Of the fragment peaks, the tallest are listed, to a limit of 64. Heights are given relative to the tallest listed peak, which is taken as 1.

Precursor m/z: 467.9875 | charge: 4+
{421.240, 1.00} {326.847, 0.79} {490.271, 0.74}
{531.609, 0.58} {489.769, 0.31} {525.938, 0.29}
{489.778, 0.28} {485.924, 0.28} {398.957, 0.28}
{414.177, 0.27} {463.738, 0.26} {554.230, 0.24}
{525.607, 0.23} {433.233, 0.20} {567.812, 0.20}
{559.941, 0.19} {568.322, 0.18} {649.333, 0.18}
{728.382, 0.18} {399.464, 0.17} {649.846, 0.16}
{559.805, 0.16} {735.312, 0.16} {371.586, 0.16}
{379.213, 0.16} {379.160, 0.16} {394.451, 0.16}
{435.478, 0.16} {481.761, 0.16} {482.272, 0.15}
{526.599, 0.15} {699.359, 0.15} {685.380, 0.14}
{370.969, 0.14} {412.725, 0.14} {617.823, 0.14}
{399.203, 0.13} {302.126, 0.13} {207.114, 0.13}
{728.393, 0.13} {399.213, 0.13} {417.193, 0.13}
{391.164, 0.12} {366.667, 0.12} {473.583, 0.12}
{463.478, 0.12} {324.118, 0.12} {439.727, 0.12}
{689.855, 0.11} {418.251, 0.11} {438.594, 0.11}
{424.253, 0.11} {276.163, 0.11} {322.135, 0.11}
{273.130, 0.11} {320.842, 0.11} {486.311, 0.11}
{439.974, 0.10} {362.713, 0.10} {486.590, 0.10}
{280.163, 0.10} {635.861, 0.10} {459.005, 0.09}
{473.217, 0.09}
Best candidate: (+42.01)-AYHSAYGVHGSKHRTR [good]
Intensity explained: 44% | Protein's organism: Mus musculus | Observed mass: 1867.921 Da
Marked peaks:
y_7++	421.240
y_8+++	326.847
y_14+++	531.609
y_8++	489.769
y_13+++	485.924
y_14++++	398.957
b_3	414.177
prec-NH3++++	463.738
b_5-H2O	554.230
y_11+++	433.233
y_10++	567.812
y_13++	728.382
b_6	735.312
int SAYG	379.160
y_7-NH3++	412.725
prec-H2O++++	463.478
y_15++++	439.727
y_2	276.163
y_15++++ M+1	439.974

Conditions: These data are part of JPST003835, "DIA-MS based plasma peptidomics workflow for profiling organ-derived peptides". Derived from Mus musculus. The sample: material: pancreas; extract: endogenous peptide extract. Note that the peptides were measured with no protease digestion. The mass spectrometer was timsTOF HT.